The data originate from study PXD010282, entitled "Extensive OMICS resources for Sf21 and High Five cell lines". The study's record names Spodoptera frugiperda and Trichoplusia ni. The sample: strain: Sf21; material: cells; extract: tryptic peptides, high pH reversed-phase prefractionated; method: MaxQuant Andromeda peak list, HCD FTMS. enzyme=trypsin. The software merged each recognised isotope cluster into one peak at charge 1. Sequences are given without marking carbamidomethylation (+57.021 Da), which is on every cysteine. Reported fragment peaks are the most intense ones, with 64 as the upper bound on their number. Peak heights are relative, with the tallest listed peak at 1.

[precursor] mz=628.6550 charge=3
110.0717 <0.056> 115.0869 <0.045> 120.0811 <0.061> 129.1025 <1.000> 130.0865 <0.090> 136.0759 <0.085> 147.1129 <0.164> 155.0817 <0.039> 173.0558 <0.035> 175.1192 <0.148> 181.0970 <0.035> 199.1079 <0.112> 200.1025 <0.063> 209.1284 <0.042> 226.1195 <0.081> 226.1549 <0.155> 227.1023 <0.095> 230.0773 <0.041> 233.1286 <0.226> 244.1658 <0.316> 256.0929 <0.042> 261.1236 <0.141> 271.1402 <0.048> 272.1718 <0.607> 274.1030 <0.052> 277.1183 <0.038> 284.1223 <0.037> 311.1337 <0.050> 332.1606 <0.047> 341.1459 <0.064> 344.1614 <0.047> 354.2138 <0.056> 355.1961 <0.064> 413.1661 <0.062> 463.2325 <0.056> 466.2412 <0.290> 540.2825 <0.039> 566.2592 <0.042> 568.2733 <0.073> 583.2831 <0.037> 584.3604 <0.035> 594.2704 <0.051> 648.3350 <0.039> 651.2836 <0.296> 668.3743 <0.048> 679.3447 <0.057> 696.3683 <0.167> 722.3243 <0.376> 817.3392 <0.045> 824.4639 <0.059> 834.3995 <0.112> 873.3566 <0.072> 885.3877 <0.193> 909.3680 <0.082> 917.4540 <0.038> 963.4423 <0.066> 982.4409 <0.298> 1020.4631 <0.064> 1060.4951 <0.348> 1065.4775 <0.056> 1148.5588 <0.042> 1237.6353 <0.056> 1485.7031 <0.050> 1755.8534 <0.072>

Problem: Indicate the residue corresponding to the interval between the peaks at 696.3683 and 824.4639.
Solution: Gap 128.0956: lysine (K), residue mass 128.0950.

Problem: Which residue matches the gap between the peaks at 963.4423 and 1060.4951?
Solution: Gap: 97.0528 | Match: proline (P) | Residue mass: 97.0528

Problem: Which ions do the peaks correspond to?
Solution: 147.1129 -> y1+ +K; 244.1658 -> y2+ +P; 648.3350 -> y5+ +FEQ; 834.3995 -> y7+ +GE; 963.4423 -> y8+ +E; 1060.4951 -> y9+ +P; 1755.8534 -> y15+; 226.1549 -> b2+ +KP; 354.2138 -> b3+ +Q; 583.2831 -> b5+ +DN; 696.3683 -> b6+ +L; 824.4639 -> b7+ +K; 129.1025 -> y1-H2O+; 130.0865 -> y1-NH3+; 355.1961 -> y3-NH3+; 209.1284 -> b2-NH3+; 226.1195 -> b4-H2O++; 566.2592 -> b5-NH3+; 679.3447 -> b6-NH3+; 668.3743 -> a6+; 284.1223 -> internal PEG; 341.1459 -> internal PQD; 413.1661 -> internal PEGE; 568.2733 -> internal PQDNL; 120.0811 -> imm(F)

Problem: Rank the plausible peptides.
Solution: KPQDNLKPEGEFEQPK (confidence 0.99)

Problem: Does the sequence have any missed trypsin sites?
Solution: No missed sites.

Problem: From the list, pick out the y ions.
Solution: y1, y2, y5, y7, y8, y9 and y15.